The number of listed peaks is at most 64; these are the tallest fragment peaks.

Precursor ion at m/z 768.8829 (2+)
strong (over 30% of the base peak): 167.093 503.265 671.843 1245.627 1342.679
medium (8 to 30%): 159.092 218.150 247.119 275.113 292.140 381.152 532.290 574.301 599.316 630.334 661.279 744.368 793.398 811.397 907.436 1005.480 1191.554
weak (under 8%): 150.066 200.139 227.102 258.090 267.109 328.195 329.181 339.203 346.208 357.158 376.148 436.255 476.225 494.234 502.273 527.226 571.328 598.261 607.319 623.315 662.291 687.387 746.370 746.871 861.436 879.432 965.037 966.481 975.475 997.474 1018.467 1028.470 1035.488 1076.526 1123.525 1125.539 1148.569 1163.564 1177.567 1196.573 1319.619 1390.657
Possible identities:
1. H[Carbamidomethyl]PPIQYPDWQAK (75%)
2. [Carbamidomethyl]-HPPIQYPDWQAK (15%)
Same sequence; the site is what is uncertain.
Protein's organism: Aquifex aeolicus
Neutral mass: 1535.751 Da
Peak labels (best match):
  671.843 y11++
  167.093 a1+
  1245.627 y10+
  1342.679 y11+
  292.140 b2+
  1005.480 b8+
  218.150 y2+
  532.290 y4+
  744.368 y6+
  793.398 b6+
  1191.554 b9+
  159.092 W immonium
  907.436 y7+
  599.316 PPIQY internal
  630.334 b5+
  494.234 b8-H2O++
  1319.619 b10+
  1018.467 y8-NH3+
  1035.488 y8+
  502.273 b4+
  376.148 YPD internal
  436.255 PPIQ internal
  623.315 y10++
  329.181 y3-NH3+
  527.226 PDWQ internal
  346.208 y3+
  339.203 PIQ internal
  1390.657 b11+
  200.139 y2-H2O+
  328.195 y3-H2O+
  1148.569 y9+
  1163.564 a9+
  598.261 PDWQA internal

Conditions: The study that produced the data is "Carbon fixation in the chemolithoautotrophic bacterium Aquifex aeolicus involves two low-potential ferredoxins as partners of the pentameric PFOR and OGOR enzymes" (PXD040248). Sampled organism(s): Aquifex aeolicus. Sample details: strain: VF5; material: cells; medium: SME mineral medium with H2/CO2 and thiosulfate; time: late exponential phase; extract: soluble fraction. Peptides were produced with trypsin as the protease. Fragmentation: HCD; instrument: Q Exactive.